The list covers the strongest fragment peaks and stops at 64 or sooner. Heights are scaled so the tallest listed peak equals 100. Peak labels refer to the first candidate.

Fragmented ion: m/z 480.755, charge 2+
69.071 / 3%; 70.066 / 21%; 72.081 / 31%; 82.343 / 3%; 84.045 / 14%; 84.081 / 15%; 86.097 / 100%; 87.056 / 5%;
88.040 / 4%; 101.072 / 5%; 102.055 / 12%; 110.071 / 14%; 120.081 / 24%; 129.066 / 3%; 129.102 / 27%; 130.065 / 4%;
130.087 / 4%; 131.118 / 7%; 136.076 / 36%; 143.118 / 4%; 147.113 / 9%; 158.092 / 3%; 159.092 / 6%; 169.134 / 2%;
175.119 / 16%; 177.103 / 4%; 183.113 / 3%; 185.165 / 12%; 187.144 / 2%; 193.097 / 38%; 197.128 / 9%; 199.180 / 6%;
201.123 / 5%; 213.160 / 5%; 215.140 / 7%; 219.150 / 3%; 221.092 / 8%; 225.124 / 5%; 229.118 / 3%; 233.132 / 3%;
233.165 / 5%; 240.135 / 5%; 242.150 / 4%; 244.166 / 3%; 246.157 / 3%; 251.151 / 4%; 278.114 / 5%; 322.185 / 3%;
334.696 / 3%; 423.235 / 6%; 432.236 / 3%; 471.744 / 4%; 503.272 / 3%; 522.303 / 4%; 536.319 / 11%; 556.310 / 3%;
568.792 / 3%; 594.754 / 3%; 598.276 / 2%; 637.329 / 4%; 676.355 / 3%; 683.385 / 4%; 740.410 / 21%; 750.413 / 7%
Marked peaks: y1 at 175.119, y2 at 322.185, y3 at 423.235, y4 at 536.319, y5 at 683.385, y6 at 740.410, b2 at 221.092, b3 at 278.114, y1-NH3 at 158.092, a2 at 193.097, precursor-H2O^2 at 471.744, int LT-CO at 187.144, int LT-H2O at 197.128, int LT at 215.140, L/I immonium at 86.097, F immonium at 120.081, Y immonium at 136.076
Rank 1: GYGFLTFR (probable, 90%)
Modifications: none
Formula: C47H65N11O11
Bond coverage: 6 of 7
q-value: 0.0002

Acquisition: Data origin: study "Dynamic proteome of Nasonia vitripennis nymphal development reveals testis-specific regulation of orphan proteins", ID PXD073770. The sample is from Nasonia vitripennis. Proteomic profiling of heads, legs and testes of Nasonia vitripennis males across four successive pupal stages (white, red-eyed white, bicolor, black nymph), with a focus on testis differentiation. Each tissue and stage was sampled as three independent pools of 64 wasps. The digestion used trypsin. MS/MS acquired on Q Exactive HF.